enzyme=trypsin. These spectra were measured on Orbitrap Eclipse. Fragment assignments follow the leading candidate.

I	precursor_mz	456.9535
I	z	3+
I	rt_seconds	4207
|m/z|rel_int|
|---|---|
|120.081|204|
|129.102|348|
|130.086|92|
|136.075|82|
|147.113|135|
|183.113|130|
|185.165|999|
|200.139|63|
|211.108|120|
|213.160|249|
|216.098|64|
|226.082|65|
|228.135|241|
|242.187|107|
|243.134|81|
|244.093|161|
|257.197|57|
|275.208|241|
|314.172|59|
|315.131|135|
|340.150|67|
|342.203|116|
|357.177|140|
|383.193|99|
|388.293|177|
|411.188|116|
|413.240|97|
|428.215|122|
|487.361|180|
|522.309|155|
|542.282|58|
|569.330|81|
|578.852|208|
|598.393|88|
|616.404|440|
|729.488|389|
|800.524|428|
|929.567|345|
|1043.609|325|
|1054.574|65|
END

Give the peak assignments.
147.113: y1 +K, 275.208: y2 +K, 388.293: y3 +I, 487.361: y4 +V, 616.404: y5 +E, 729.488: y6 +I, 800.524: y7 +A, 929.567: y8 +E, 1043.609: y9 +N, 522.309: y9++, 578.852: y10++ +L, 213.160: b2 +LV, 569.330: b5 +LNE, 129.102: y1-H2O, 130.086: y1-NH3, 257.197: y2-H2O, 598.393: y5-H2O, 185.165: a2, 200.139: int LN-CO, 216.098: int NE-CO, 226.082: int NE-H2O, 228.135: int LN, 242.187: int IK, 243.134: int IE, 244.093: int NE, 314.172: int EAI, 315.131: int NEA, 342.203: int IEV, 357.177: int LNE, 413.240: int AIEV, 428.215: int LNEA

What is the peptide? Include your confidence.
{"LVLNEAIEVIKK": 0.99}

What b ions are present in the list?
b2 and b5.

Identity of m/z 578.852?
The peak at m/z 578.852 is the ion y10++, which here means the last 10 residues (LNEAIEVIKK), charge 2+.

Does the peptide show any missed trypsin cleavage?
1: after K11.

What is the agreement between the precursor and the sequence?
The theoretical value, m/z 456.9535, yields a relative error of -0.1 ppm.